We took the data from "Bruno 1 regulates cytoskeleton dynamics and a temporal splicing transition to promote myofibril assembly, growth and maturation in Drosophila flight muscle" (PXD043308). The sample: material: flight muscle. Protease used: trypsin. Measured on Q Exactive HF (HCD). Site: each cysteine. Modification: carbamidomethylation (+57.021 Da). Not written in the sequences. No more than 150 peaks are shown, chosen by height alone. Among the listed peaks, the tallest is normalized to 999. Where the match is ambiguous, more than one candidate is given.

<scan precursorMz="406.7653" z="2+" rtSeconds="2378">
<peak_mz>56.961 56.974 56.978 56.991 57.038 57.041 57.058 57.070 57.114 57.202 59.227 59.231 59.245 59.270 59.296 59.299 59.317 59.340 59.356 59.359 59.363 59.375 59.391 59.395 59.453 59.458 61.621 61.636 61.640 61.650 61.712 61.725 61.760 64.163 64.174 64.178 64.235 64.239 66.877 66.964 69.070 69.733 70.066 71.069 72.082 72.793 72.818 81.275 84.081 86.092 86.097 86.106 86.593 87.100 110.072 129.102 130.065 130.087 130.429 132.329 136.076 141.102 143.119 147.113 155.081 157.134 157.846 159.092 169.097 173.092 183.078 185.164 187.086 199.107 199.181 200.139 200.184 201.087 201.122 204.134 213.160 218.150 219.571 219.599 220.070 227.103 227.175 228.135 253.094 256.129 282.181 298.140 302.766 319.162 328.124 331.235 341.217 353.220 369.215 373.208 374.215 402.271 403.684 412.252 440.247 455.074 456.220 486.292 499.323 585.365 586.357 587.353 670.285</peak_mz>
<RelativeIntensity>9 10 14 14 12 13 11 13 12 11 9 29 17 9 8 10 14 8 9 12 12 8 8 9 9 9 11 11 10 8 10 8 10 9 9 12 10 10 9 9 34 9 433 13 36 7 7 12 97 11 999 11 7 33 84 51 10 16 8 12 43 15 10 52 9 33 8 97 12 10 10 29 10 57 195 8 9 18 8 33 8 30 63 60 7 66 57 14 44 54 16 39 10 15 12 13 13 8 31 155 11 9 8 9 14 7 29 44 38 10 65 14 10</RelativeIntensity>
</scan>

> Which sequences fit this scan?
ILSPALAK 0.95

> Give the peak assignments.
ion	m/z
y1	147.113
y2	218.150
y3	331.235
y4	402.271
y5	499.323
y6	586.357
b2	227.175
y1-H2O	129.102
y1-NH3	130.087
y2-H2O	200.139
y2-NH3	201.122
y7-H2O++	341.217
a2	199.181
int. PA-CO	141.102
int. PA	169.097
int. SPA	256.129
int. PAL	282.181
int. PALA	353.220
int. LSPA	369.215
P immonium	70.066
K-NH3 immonium	84.081
L/I immonium	86.097
P immonium M+1	71.069
L/I immonium M+1	87.100
a2 M+1	200.184
Looks chimeric with: GGIVLPEK, 2+, precursor 406.75. Ions: b3 228.135, y3 373.208, y4 486.292, y5 585.365